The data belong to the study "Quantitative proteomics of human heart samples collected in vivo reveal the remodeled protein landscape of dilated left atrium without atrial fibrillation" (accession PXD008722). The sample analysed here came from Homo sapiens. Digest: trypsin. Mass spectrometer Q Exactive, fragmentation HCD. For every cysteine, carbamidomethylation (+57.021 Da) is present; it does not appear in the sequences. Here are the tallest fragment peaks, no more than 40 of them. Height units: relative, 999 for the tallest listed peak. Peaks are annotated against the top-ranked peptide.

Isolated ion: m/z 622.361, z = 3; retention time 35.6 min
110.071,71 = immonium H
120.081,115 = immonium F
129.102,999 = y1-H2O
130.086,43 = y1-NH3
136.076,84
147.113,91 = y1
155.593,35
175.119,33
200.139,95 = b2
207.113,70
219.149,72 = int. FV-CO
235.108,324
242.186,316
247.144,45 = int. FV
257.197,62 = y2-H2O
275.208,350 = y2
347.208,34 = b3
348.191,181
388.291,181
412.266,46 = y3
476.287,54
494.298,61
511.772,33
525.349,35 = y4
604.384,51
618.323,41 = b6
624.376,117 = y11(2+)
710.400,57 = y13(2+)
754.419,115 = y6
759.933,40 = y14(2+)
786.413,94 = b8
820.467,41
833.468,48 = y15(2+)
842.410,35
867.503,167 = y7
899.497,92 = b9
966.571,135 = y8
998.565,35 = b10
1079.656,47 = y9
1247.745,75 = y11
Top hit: AKFVGDPALVLNDIHKK, 99%
Elemental formula: C86H141N23O23 | Theoretical neutral mass: 1864.0571 Da | From protein: Dystroglycan 1 (DAG1, Q14118) | Precursor neutral mass: 1864.061 Da